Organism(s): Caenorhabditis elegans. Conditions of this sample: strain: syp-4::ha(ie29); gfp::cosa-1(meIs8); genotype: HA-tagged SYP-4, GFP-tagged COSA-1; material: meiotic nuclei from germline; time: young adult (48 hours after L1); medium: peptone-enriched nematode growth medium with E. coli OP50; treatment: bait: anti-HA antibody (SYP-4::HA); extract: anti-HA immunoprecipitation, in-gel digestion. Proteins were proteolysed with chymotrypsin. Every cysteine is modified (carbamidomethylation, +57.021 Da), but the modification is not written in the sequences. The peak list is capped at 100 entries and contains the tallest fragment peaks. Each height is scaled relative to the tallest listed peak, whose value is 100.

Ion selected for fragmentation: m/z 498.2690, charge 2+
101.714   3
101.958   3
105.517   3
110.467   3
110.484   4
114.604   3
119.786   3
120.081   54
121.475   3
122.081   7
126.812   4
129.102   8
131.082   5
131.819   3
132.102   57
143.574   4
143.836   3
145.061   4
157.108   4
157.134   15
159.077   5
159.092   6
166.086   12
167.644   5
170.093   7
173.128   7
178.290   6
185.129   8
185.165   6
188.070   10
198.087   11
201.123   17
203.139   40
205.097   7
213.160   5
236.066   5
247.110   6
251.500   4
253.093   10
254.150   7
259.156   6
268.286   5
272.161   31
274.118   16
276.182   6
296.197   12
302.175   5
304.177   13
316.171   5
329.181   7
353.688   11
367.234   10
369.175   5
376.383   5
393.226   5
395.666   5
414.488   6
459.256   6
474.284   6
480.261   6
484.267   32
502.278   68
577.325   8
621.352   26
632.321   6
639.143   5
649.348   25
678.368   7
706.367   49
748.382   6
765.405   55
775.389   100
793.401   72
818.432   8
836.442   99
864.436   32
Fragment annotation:
  120.081 imm(F)
  131.082 int SA-CO
  132.102 y1
  145.061 int GS
  159.077 int SA
  185.129 y2-H2O
  203.139 y2
  205.097 int FG
  272.161 y3-H2O
  276.182 a2
  304.177 b2
  316.171 b5-H2O²⁺
  329.181 y4-H2O
  353.688 b6²⁺
  474.284 a4
  484.267 b4-H2O
  502.278 b4
  621.352 a5
  632.321 b5-NH3
  649.348 b5
  678.368 a6
  706.367 b6
  765.405 a7
  775.389 b7-H2O
  793.401 b7
  836.442 a8
  864.436 b8
First choice: RFPTFGSAL
Estimated probability: 99%
Mods: none; Calculated monoisotopic mass: 994.5236 Da; Error: -0.2 ppm; Explained intensity: 72%; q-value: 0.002; Source protein: Pescadillo homolog (lpd-7, Q95Y89); Protein positions: 123-131; Species: Caenorhabditis elegans; Precursor neutral mass: 994.523 Da; Order taken from the database: R1-F2, P3-T4